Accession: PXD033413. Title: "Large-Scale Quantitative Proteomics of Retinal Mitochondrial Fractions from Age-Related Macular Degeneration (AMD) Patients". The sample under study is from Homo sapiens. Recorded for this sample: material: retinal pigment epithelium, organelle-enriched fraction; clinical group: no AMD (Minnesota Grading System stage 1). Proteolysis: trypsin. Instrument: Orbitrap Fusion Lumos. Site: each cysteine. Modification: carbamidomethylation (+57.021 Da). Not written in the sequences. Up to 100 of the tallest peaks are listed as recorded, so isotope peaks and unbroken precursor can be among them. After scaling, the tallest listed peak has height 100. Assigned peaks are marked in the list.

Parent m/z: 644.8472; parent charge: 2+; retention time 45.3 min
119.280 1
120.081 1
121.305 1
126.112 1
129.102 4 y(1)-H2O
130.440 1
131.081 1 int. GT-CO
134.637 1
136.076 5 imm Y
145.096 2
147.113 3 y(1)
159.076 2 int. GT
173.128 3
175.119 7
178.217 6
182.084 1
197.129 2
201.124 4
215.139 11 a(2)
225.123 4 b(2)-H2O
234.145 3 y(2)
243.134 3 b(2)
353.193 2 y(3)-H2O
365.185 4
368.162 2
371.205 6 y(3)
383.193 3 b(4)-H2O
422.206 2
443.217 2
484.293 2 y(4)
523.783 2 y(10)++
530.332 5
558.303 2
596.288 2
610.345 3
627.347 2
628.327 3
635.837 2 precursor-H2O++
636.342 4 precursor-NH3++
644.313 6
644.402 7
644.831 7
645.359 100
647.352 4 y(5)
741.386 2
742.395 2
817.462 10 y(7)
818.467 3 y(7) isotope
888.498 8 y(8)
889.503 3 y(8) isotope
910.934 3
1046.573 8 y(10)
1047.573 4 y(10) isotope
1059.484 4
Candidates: {"ELGTAGLYLHSK": "confident"}
Molecular formula: C58H93N15O18; Calculated monoisotopic mass: 1287.6823 Da; Matched intensity: 34%; Backbone bonds with an ion: 8 of 11; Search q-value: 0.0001; Order not fixed by the main ion series: E1-L2, G3-T4, G6-L7